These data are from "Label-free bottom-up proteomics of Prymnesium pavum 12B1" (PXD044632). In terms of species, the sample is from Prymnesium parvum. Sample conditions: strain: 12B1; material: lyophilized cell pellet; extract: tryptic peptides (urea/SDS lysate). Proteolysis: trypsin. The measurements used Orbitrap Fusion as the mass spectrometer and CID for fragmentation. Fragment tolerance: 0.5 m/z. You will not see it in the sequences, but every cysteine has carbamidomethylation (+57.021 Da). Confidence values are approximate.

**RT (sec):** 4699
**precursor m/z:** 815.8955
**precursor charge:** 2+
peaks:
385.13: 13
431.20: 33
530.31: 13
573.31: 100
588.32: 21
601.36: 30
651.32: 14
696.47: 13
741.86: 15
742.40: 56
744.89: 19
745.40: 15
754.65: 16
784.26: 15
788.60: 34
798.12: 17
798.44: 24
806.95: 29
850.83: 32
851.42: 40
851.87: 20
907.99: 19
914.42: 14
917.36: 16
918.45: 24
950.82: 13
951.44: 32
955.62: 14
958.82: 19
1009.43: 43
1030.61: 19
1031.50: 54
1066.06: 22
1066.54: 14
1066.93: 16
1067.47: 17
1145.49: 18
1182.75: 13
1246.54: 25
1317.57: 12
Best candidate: AGGQATDLEAELQEAK
ID confidence: 99%
Runners-up: -
Modifications: none; Elemental formula: C67H111N19O28; Explained intensity: 34%; Backbone bonds with an ion: 8 of 15; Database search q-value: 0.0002; Protein: EF-hand domain-containing protein (AB1Y20_008747, A0AB34IRD5); Species: Prymnesium parvum
Peak assignments: 385.13: b5 | 573.31: y10²⁺ or a7 | 588.32: y5 | 601.36: b7 | 788.60: y7 | 806.95: p-H2O²⁺ | 914.42: b10 | 917.36: y8 | 1030.61: y9 | 1145.49: y10 | 1246.54: y11 | 1317.57: y12